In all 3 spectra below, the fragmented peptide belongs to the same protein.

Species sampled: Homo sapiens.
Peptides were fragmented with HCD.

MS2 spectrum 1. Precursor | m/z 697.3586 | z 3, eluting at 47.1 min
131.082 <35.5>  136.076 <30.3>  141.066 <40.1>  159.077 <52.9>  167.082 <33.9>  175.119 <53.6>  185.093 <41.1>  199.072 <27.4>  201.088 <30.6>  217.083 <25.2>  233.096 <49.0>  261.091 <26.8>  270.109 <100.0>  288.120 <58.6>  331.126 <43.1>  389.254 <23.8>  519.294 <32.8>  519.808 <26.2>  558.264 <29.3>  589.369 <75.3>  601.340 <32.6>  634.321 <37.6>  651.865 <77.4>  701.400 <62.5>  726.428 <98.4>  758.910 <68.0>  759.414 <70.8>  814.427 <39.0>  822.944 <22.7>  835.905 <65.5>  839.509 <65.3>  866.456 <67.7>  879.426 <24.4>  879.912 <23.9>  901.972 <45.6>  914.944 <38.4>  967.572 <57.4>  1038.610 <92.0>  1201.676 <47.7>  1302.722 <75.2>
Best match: ASEASQDVTYAQLHSLTLR
Confidence in the match: firm
Marked peaks: 131.082 -> a2+ | 136.076 -> imm Y | 141.066 -> b2-H2O+ | 159.077 -> b2+ | 175.119 -> y1+ | 199.072 -> int. SE-H2O | 201.088 -> int. EA | 217.083 -> int. SE | 270.109 -> b3-H2O+ | 288.120 -> b3+ | 331.126 -> int. SQD | 389.254 -> y3+ | 519.808 -> y9++ | 589.369 -> y5+ | 601.340 -> y10++ | 651.865 -> y11++ | 701.400 -> y12++ | 726.428 -> y6+ | 758.910 -> y13++ | 759.414 -> y13++ 13C | 814.427 -> y14-NH3++ | 822.944 -> y14++ | 839.509 -> y7+ | 866.456 -> y15++ | 901.972 -> y16++ | 967.572 -> y8+ | 1038.610 -> y9+ | 1201.676 -> y10+ | 1302.722 -> y11+

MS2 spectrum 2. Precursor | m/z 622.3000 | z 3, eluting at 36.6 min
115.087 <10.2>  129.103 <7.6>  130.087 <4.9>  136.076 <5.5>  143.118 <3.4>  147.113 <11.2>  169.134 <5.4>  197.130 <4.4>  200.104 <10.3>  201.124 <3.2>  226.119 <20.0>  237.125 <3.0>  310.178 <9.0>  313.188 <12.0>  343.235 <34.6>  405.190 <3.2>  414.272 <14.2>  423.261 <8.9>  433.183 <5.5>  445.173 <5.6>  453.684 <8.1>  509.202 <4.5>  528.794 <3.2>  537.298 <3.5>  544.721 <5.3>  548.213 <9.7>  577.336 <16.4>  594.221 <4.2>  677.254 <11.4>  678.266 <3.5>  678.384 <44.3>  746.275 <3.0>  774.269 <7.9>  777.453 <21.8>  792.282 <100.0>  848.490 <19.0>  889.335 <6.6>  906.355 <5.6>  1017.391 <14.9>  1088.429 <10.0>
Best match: (pyro)-QSPHDEDPQAVTYAPVK
Confidence in the match: firm
Marked peaks: 129.103 -> y1-H2O+ | 130.087 -> y1-NH3+ | 136.076 -> imm Y | 147.113 -> y1+ | 169.134 -> int. PV-CO | 197.130 -> int. PV | 200.104 -> int. QA | 201.124 -> int. VT | 226.119 -> int. PQ | 343.235 -> y3+ | 405.190 -> a4+ | 414.272 -> y4+ | 433.183 -> b4+ | 445.173 -> b8++ | 509.202 -> b9++ | 528.794 -> y10-NH3++ | 544.721 -> b10++ | 548.213 -> b5+ | 577.336 -> y5+ | 594.221 -> int. PHDED | 677.254 -> b6+ | 678.384 -> y6+ | 774.269 -> b7-H2O+ | 777.453 -> y7+ | 792.282 -> b7+ | 848.490 -> y8+ | 889.335 -> b8+ | 1017.391 -> b9+ | 1088.429 -> b10+

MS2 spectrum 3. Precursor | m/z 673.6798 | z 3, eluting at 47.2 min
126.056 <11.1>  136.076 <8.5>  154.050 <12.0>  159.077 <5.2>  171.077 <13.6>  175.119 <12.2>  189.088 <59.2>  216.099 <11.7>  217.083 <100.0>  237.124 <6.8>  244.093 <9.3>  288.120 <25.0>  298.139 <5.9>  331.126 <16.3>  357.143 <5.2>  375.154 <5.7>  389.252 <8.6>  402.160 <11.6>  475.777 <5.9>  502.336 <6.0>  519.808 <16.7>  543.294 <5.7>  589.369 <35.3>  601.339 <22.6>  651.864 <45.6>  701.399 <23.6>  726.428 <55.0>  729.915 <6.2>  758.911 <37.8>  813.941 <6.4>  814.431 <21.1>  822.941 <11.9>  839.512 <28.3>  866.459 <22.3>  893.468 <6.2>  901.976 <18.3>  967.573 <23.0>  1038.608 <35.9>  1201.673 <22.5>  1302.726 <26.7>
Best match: SEASQDVTYAQLHSLTLR
Confidence in the match: firm
Marked peaks: 136.076 -> imm Y | 159.077 -> int. AS | 175.119 -> y1+ | 189.088 -> a2+ | 216.099 -> int. SQ | 217.083 -> b2+ | 244.093 -> int. QD | 288.120 -> b3+ | 331.126 -> int. SQD | 357.143 -> b4-H2O+ | 375.154 -> b4+ | 389.252 -> y3+ | 402.160 -> int. ASQD | 475.777 -> y8-NH3++ | 502.336 -> y4+ | 519.808 -> y9++ | 589.369 -> y5+ | 601.339 -> y10++ | 651.864 -> y11++ | 701.399 -> y12++ | 726.428 -> y6+ | 758.911 -> y13++ | 813.941 -> y14-H2O++ | 814.431 -> y14-NH3++ | 822.941 -> y14++ | 839.512 -> y7+ | 866.459 -> y15++ | 893.468 -> y16-NH3++ | 901.976 -> y16++ | 967.573 -> y8+ | 1038.608 -> y9+ | 1201.673 -> y10+ | 1302.726 -> y11+

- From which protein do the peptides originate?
  Leukocyte immunoglobulin-like receptor subfamily B member 3 (LILRB3, O75022).

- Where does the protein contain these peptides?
  QSPHDEDPQAVTYAPVK (531-547), ASEASQDVTYAQLHSLTLR (586-604), SEASQDVTYAQLHSLTLR (587-604).

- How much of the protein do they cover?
  36 of the 631 residues, or 6%.